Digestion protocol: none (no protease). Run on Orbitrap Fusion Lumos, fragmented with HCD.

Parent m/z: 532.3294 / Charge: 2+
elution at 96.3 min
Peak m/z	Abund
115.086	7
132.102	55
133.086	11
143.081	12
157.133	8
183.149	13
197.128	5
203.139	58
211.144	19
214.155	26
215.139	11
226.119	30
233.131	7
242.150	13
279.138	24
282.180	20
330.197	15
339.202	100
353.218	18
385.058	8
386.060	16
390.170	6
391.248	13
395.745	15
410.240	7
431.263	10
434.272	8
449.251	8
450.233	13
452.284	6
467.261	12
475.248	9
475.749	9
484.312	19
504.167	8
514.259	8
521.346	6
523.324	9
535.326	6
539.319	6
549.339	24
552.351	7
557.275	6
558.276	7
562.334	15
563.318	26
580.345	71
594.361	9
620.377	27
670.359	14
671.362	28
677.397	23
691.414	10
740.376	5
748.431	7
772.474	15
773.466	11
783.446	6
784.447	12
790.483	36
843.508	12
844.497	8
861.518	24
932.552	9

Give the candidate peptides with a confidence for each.
QLPQLPLAAL
ID confidence: 99%

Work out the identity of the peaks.
132.102 y1+, 203.139 y2+, 484.312 y5+, 242.150 b2+, 339.202 b3+, 467.261 b4+, 580.345 b5+, 677.397 b6+, 790.483 b7+, 861.518 b8+, 932.552 b9+, 449.251 b4-H2O+, 450.233 b4-NH3+, 562.334 b5-H2O+, 563.318 b5-NH3+, 772.474 b7-H2O+, 843.508 b8-H2O+, 844.497 b8-NH3+, 214.155 a2+, 552.351 a5+, 523.324 p-H2O++, 115.086 int. AA-CO, 143.081 int. AA, 183.149 int. LP-CO, 211.144 int. LP, 226.119 int. PQ, 282.180 int. PLA, 353.218 int. PLAA, 452.284 int. LPQL, 549.339 int. PQLPL, 620.377 int. PQLPLA

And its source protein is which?
40-kDa huntingtin-associated protein (F8A1, P23610), residues 172 to 181.

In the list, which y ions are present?
y1, y2 and y5.